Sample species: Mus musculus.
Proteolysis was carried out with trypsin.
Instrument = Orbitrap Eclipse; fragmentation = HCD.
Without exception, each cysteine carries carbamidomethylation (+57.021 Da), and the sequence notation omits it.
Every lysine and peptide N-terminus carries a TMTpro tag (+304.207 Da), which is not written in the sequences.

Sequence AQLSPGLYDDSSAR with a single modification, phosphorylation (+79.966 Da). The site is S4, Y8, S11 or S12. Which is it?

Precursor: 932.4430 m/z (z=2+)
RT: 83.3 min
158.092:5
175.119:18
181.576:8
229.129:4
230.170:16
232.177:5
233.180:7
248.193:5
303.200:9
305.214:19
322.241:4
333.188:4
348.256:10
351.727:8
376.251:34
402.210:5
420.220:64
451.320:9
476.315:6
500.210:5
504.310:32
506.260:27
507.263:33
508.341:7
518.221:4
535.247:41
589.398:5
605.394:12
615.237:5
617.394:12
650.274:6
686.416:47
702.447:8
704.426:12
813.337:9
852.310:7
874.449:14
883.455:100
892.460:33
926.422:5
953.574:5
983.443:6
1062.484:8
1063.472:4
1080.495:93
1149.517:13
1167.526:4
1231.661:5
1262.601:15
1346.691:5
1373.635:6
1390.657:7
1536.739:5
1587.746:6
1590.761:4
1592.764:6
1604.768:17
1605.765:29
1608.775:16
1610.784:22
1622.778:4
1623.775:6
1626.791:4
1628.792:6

The location is S4: AQLS[Phospho]PGLYDDSSAR. What is seen for y7 at 813.337, y9 at 983.443 and y10 at 1080.495 fits S4 and does not fit Y8. With the modification on S4 there is a fit to y4 at 420.220, y5 at 535.247 and y10 at 1080.495; with it on S11 there is not. Agreement with y4 at 420.220, y5 at 535.247 and y10 at 1080.495 is found for S4 but not for S12.

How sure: 99%
Assigned peaks: {"y1": 175.119, "y3": 333.188, "y4": 420.220, "y5": 535.247, "y6": 650.274, "y7": 813.337, "y8": 926.422, "y9": 983.443, "y10": 1080.495, "b1": 376.251, "b2": 504.310, "b3": 617.394, "y1-NH3": 158.092, "y2-NH3": 229.129, "y4-H2O": 402.210, "y5-NH3": 518.221, "y10-H2O": 1062.484, "y10-NH3": 1063.472, "y11-H3PO4": 1149.517, "y12-H3PO4": 1262.601, "y13-H3PO4": 1390.657, "b4-H3PO4": 686.416, "b7-H3PO4": 953.574, "b9-H3PO4": 1231.661, "b10-H3PO4": 1346.691, "a1": 348.256, "a2": 476.315, "a3": 589.398, "precursor-H3PO4++": 883.455, "intact tag": 305.214}